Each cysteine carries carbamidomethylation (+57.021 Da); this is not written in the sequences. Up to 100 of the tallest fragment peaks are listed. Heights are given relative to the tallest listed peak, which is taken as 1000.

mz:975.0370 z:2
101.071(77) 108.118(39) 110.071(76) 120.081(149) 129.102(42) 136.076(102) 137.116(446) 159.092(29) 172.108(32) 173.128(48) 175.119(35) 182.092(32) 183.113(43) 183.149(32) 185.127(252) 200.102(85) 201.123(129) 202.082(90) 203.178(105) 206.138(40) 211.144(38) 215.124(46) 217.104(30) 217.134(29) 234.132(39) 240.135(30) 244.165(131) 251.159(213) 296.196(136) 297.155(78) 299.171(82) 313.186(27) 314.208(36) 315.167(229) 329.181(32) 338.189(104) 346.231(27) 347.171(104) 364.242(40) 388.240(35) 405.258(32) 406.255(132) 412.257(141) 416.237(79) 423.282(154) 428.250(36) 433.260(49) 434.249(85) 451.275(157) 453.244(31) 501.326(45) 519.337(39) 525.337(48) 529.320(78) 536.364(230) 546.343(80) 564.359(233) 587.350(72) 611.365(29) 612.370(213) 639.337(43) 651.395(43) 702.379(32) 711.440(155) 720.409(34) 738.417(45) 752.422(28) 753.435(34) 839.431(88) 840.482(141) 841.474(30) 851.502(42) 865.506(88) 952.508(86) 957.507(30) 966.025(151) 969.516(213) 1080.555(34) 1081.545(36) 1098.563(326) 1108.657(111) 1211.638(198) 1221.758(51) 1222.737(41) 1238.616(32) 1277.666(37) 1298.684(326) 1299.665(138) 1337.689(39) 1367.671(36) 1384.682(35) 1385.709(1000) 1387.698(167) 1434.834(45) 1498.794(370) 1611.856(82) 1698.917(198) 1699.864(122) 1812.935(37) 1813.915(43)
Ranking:
1) K(+8.01)NSLISSLEEEVSILNR(+10.01) - confident, 99%
PTMs: a heavy SILAC label on K1 and a heavy SILAC label on R17
Molecular formula: C70[13C]12H143N17[15N]6O30
Monoisotopic mass: 1948.0596 Da
Mass error: -0.1 ppm
Matched intensity: 64%
Cleavages seen: 16 of 16
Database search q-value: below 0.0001
Taxon: Homo sapiens
Precursor neutral mass: 1948.059 Da
Order taken from the database: none
Peak annotations: 1385.709 = y12, 1498.794 = y13, 1098.563 = y9, 1298.684 = y11, 185.127 = y1, 564.359 = b5, 536.364 = a5, 315.167 = int. NSL, 251.159 = b2, 969.516 = y8, 612.370 = y5, 1698.917 = y15, 1211.638 = y10, 451.275 = b4, 711.440 = y6, 423.282 = a4, 966.025 = precursor-H2O 2+, 412.257 = y3, 840.482 = y7, 296.196 = int. SLI-H2O, 201.123 = int. SL, 338.189 = b3, 202.082 = int. NS, 952.508 = y8-NH3, 434.249 = b4-NH3, 1611.856 = y14, 299.171 = y2, 546.343 = b5-H2O, 297.155 = int. NSL-H2O, 433.260 = b4-H2O, 525.337 = y4, 173.128 = int. SL-CO, 738.417 = b7, 651.395 = b6, 183.113 = int. SL-H2O, 851.502 = b8, 1337.689 = b12, 234.132 = b2-NH3, 1812.935 = y16, 314.208 = int. SLI, 1081.545 = y9-NH3, 428.250 = int. NSLI, 1080.555 = y9-H2O, 720.409 = b7-H2O, 1238.616 = b11

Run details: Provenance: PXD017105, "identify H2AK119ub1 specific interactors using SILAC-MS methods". Derived from Homo sapiens. The sample: strain: HEK293T; material: nuclear extract pull-down; extract: mononucleosome pull-down, in-gel digest; bait: H2AK119ub1 mononucleosome and unmodified H2A mononucleosome mixed. The proteins were cleaved with trypsin. Spectra were recorded on Q Exactive using HCD fragmentation.